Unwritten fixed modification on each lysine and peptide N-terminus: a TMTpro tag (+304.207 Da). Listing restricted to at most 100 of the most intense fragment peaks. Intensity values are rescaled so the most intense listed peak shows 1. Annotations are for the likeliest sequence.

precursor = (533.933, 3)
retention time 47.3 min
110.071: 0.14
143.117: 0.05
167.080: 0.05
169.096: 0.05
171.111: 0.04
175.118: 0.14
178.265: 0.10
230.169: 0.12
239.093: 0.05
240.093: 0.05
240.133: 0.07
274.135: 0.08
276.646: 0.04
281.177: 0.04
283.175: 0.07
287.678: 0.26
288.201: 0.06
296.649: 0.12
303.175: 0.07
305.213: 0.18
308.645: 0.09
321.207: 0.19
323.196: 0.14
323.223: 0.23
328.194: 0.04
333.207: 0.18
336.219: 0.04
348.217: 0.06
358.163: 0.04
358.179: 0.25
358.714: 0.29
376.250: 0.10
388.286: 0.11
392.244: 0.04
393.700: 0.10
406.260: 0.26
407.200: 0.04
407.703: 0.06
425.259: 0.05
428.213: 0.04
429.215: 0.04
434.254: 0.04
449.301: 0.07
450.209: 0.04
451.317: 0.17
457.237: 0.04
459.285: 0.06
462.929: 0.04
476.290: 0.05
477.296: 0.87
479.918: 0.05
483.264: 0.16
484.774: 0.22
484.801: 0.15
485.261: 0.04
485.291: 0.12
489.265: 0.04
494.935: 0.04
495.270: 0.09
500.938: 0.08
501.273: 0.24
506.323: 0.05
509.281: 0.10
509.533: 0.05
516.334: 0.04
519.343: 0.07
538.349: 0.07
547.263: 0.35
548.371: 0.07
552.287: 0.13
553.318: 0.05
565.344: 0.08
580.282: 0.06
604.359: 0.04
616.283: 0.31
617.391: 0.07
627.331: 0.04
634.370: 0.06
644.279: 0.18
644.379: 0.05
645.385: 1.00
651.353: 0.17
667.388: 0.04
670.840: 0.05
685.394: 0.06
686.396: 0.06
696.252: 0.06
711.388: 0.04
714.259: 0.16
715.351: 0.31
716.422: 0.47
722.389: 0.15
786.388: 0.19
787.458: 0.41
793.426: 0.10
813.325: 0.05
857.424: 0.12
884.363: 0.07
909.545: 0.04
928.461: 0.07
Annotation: 175.118 y1+ +R, 303.175 y2+ +Q, 450.209 y3+ +M[Oxidation], 547.263 y4+ +P, 274.135 y4++, 714.259 y5+ +S[Phospho], 813.325 y6+ +V, 884.363 y7+ +A, 406.260 b1+ +T, 477.296 b2+ +A, 645.385 b4+ +PA, 716.422 b5+ +A, 787.458 b6+ +A, 483.264 y4-CH4SO+, 616.283 y5-H3PO4+, 696.252 y5-H2O+, 308.645 y5-H3PO4++, 715.351 y6-H3PO4+, 358.179 y6-H3PO4++, 786.388 y7-H3PO4+, 393.700 y7-H3PO4++, 857.424 y8-H3PO4+, 429.215 y8-H3PO4++, 928.461 y9-H3PO4+, 459.285 b2-H2O+, 449.301 a2+, 617.391 a4+, 501.273 prec-H3PO4+++, 143.117 internal-AV-CO, 169.096 internal-AP, 171.111 internal-AV, 240.133 internal-APA, 305.213 tag ion
Potential peptides:
- TAPAAAVS[Phospho]PM[Oxidation]QR (99%)
Modifications: phosphorylation on S8 and oxidation on M10
Molecular formula: C58[13C]7H112N17[15N]2O23PS
Theoretical neutral mass: 1598.7812 Da
Backbone bonds with an ion: 10 of 11
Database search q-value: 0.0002
Precursor neutral mass: 1598.777 Da
Residues whose order the peaks leave open: P3-A4

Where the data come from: Experimental condition: fraction: 5. Protease used: trypsin. MS2 fragmentation method: HCD.